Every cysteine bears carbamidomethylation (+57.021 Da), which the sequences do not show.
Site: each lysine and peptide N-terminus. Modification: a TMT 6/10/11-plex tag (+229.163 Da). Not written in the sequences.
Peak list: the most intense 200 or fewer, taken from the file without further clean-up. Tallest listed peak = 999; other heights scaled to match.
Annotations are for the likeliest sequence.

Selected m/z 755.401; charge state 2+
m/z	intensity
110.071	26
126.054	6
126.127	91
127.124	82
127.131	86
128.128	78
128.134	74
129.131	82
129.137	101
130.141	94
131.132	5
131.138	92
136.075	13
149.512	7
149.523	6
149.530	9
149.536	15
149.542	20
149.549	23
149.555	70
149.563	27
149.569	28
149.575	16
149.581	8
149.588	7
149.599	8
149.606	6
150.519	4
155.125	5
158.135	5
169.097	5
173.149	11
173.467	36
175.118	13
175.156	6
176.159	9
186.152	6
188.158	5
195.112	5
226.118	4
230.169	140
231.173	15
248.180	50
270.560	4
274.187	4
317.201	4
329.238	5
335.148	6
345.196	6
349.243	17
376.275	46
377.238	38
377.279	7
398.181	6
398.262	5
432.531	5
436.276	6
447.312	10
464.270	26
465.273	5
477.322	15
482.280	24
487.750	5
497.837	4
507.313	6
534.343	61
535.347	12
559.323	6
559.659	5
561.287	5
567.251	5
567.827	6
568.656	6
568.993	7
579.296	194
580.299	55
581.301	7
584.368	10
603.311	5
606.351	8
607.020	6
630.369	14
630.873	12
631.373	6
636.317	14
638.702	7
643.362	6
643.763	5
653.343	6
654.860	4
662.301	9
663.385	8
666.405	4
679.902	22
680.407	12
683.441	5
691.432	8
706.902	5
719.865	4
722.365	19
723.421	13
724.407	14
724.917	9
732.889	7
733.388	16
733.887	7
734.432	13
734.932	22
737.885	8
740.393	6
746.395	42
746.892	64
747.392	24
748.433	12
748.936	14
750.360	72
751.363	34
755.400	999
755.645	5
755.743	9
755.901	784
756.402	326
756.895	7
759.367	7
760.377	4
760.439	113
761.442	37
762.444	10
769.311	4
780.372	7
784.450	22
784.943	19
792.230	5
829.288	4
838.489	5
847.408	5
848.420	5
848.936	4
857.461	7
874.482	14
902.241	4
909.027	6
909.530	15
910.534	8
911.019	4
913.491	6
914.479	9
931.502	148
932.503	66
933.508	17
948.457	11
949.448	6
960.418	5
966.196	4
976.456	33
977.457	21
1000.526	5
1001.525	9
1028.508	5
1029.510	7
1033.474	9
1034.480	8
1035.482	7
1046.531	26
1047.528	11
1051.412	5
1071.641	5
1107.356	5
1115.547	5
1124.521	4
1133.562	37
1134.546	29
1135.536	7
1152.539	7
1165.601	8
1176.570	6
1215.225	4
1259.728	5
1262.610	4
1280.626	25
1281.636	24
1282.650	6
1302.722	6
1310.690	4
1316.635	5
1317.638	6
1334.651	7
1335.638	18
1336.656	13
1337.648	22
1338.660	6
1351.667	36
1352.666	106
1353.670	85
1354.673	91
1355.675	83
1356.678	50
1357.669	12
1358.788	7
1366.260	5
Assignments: y1 at 376.275; y2 at 477.322; y3 at 534.343; y4 at 663.385; y5 at 760.439; y6 at 874.482; y7 at 931.502; y8 at 1046.531; y9 at 1133.562; b1 at 377.238; b2 at 464.270; b3 at 579.296; b4 at 636.317; b5 at 750.360; b6 at 847.408; b7 at 976.456; b8 at 1033.474; y6-NH3 at 857.461; y7-H2O at 913.491; y7-NH3 at 914.479; y8-NH3 at 1029.510; y9-H2O at 1115.547; b3-H2O at 561.287; a1 at 349.243; a2 at 436.276; a5 at 722.365; a7 at 948.457; p-H2O++ at 746.395; p-NH3++ at 746.892; p++ at 755.400; intact tag at 230.169; reporter at 126.127; reporter at 127.124; reporter at 127.131; reporter at 128.128; reporter at 128.134; reporter at 129.131; reporter at 129.137; reporter at 130.141; reporter at 131.132; reporter at 131.138; intact tag iso1 at 231.173; y1 iso1 at 377.279; b2 iso1 at 465.273; y3 iso1 at 535.347; b3 iso1 at 580.299; b3 iso2 at 581.301; p-NH3++ iso1 at 747.392; b5 iso1 at 751.363; p++ iso1 at 755.901; p++ iso2 at 756.402; y5 iso1 at 761.442; y5 iso2 at 762.444; y7 iso1 at 932.503; y7 iso2 at 933.508; b7 iso1 at 977.457; b8 iso1 at 1034.480; b8 iso2 at 1035.482; y8 iso1 at 1047.528
Potential peptides:
  FSN(+0.98)GNPEGTK - secure, 99%
Modifications: deamidation on N3 | Explained intensity: 71% | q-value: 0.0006 | Source protein: Raptor N-terminal CASPase-like domain-containing protein (CTHT_0014610, G0S1S2) | Residues: 1221-1230 | Protein's organism: Chaetomium thermophilum

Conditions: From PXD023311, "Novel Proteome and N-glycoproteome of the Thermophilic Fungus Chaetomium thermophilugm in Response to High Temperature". Sample source (organism): Thermochaetoides thermophila. Experimental condition: strain: CGMCC 3.17990; material: mycelium; medium: CCM medium; time: 3 days growth; temperature: 30, 50 and 55 °C mixed in one TMT set; fraction: 9. Digested with trypsin. Note that the data were acquired on Q Exactive Plus with HCD fragmentation.